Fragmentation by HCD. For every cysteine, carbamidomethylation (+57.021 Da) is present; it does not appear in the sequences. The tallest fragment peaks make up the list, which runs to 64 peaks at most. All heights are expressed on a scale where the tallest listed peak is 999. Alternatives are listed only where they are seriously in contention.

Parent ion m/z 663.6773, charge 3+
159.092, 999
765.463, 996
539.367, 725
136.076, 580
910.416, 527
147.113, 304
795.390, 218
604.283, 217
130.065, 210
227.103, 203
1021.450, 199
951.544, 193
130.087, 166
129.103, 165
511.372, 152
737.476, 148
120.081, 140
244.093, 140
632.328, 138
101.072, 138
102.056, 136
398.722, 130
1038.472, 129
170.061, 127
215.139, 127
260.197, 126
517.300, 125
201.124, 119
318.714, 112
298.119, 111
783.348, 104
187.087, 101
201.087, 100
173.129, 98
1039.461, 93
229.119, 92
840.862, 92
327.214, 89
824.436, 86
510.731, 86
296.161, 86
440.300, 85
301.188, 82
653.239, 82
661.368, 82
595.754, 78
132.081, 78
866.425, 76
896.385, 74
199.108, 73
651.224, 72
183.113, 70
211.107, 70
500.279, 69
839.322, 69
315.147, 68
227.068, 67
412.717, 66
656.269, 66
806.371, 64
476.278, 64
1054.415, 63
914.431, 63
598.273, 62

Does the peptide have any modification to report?
No, none to report.

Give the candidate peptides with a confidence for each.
{"AVRIVPEWQDYDQEIK": "99%"}

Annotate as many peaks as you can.
imm Q: 101.072
imm E: 102.056
y1-H2O: 129.103
y1-NH3: 130.087
imm Y: 136.076
y1: 147.113
imm W: 159.092
internal-PE-CO: 199.108
internal-PE: 227.103
internal-QD: 244.093
y2: 260.197
internal-WQ: 315.147
b6^2+: 318.714
b3: 327.214
b4: 440.300
b8^2+: 476.278
y8-H2O^2+: 510.731
a5: 511.372
y4: 517.300
b5: 539.367
y5: 632.328
internal-PEWQD: 656.269
b7: 765.463
y6: 795.390
y7: 910.416
b8: 951.544
y8-NH3: 1021.450
y8: 1038.472

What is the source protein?
UDP-glucose:glycoprotein glucosyltransferase 1 (UGGT1, Q9NYU2), residues 1506 to 1521.